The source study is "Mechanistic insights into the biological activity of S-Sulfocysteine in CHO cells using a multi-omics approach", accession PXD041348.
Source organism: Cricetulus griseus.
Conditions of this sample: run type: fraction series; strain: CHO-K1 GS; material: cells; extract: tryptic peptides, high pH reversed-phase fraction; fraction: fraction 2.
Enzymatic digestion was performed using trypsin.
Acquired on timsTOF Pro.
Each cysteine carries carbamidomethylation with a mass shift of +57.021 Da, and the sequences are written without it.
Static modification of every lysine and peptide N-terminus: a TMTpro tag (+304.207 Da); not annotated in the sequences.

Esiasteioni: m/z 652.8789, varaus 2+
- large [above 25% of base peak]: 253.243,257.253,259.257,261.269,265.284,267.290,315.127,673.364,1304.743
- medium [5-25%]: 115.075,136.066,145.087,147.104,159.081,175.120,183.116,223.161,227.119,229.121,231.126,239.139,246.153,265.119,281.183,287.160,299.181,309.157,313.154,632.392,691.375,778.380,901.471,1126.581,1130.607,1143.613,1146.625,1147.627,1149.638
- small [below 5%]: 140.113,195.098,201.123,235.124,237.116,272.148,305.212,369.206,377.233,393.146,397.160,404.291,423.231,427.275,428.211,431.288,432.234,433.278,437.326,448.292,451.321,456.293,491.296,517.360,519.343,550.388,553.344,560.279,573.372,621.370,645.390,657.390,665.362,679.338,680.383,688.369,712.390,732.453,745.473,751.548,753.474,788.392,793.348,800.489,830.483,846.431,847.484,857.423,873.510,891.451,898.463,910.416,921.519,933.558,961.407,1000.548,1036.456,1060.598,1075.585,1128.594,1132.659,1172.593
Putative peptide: VLDLQADAR
P(correct): 90%
Chemical formula: C50[13C]7H98N14[15N]2O18
Calculated mass: 1303.7421 Da
Matched intensity: 12%
Backbone bonds with an ion: 6 of 8
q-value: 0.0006
Observed mass: 1303.743 Da
Stretches of unproven order: Q5-D7
Assignments:
175.120 y1+
246.153 y2+
560.279 y5+
673.364 y6+
788.392 y7+
901.471 y8+
517.360 b2+
632.392 b3+
745.473 b4+
1304.743 p+
305.212 whole tag